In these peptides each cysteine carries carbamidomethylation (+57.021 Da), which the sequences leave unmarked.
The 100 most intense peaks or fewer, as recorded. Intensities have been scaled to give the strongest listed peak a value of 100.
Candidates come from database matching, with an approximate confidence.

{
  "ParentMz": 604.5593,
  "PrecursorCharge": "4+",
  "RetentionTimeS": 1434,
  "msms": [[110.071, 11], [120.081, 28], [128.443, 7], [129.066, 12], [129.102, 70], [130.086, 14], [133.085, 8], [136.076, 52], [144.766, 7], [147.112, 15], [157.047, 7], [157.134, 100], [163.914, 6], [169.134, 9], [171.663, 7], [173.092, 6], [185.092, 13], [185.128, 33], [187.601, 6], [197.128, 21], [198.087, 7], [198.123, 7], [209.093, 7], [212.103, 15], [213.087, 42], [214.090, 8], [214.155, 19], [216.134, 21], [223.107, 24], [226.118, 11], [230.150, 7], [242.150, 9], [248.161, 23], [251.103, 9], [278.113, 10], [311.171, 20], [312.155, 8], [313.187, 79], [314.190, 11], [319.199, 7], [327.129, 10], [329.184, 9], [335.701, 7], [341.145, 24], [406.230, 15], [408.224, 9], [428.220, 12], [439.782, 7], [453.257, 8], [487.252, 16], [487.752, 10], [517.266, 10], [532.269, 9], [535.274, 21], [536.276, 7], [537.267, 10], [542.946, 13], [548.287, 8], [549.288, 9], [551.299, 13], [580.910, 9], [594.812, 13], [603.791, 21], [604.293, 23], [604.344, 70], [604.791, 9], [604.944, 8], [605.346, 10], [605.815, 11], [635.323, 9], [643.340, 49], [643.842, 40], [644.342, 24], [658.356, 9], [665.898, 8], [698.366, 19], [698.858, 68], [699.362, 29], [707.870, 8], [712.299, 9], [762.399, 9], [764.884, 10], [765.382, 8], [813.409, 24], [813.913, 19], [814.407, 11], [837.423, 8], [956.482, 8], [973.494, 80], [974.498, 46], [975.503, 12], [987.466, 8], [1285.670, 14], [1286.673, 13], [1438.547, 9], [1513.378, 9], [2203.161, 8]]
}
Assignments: y1 +K 147.112, y2 +T 248.161, y3 +A 319.199, y4 +S 406.230, y5 +E 535.274, y7 +NI 762.399, y9 +PN 973.494, y9^2 487.252, y10^2 +K 551.299, y11^2 +S 594.812, y12 +P 1285.670, y12^2 643.340, y14^2 +DQ 764.884, y15^2 +P 813.409, b2 +AI 185.128, b3 +Q 313.187, y1-18 129.102, y1-17 130.086, y2-18 230.150, y5-18 517.266, y13-18^2 698.366, y13-17^2 698.858, b6-18 658.356, a2 157.134, int AT 173.092, int PS 185.092, int QP-28 198.123, int NP 212.103, int PD 213.087, int IQ-28 214.155, int SK 216.134, int SY-28 223.107, int QP 226.118, int IQ 242.150, int SY 251.103, int YN 278.113, int QIS-18 311.171, int NPD 327.129, int QIS 329.184, int PDQ 341.145, imm. Y 136.076, int PD+i 214.090, b3+i 314.190, y9^2+i 487.752, y5+i 536.276, y12^2+i 643.842, y12^2+2i 644.342, y13-17^2+i 699.362, y14^2+i 765.382, y15^2+i 813.913, y9+i 974.498, y9+2i 975.503, y12+i 1286.673
Leading candidate: AIQISYNPDQPSKPNNIESATK, firm
Calculated monoisotopic mass: 2414.2078 Da | Precursor mass error: +0.1 ppm | Measured neutral mass: 2414.208 Da

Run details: Cleavage enzyme: trypsin. Spectra from Q Exactive.